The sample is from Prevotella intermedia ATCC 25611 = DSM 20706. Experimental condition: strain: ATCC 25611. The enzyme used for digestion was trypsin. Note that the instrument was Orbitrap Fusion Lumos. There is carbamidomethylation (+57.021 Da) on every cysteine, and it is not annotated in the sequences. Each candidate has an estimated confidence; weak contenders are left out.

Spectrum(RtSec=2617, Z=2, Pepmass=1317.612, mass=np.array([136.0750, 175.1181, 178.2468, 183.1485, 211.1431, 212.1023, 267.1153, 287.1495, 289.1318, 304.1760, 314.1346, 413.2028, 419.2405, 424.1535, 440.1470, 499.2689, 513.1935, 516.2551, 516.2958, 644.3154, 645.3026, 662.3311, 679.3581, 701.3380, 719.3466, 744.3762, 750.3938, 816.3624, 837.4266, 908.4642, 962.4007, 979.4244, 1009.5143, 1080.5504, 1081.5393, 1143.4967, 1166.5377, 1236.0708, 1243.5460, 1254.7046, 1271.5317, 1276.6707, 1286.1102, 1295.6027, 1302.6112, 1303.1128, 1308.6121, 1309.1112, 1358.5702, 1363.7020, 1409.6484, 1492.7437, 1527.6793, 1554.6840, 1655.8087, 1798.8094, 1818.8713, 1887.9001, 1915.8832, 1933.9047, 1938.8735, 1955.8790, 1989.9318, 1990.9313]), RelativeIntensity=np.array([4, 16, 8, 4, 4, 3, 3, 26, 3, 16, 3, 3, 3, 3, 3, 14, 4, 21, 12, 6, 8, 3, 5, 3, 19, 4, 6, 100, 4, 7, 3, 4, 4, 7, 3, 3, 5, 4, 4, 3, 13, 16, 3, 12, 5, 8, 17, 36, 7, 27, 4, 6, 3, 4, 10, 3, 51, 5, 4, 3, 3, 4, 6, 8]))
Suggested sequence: FRPNEGN[Deamidated]YYESPVATASAYPLMR
How sure: confident
Mods: deamidation on N7
Chemical formula: C118H172N30O37S
Share of listed intensity explained: 77%
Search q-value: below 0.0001
Protein match: RagB/SusD family nutrient uptake outer membrane protein (CUB97_06185, A0A2M8M9H4)
Protein's organism: Prevotella intermedia
Observed mass: 2633.209 Da
Order not fixed by the main ion series: F1-R2, P3-E5, P12-V13, L21-M22
Identified fragments:
mz,ion
136.0750,imm(Y)
175.1181,y1
183.1485,int. PL-CO
211.1431,int. PL
212.1023,int. PN
287.1495,b2-NH3
289.1318,y2-NH3
304.1760,b2
314.1346,int. ESP
413.2028,int. ESPV
419.2405,y3
499.2689,y4-NH3
513.1935,int. PNEGN[Deamidated]
516.2958,y4
644.3154,b5
662.3311,y5-NH3
679.3581,y5
701.3380,b6
750.3938,y6
816.3624,b7
837.4266,y7
908.4642,y8
962.4007,b8-NH3
979.4244,b8
1009.5143,y9
1080.5504,y10
1271.5317,b10
1276.6707,y12
1308.6121,p-H2O++
1309.1112,p-NH3++
1358.5702,b11
1363.7020,y13
1492.7437,y14
1554.6840,b13
1655.8087,y15
1818.8713,y16
1915.8832,y17-H2O
1933.9047,y17
1955.8790,b18
1990.9313,y18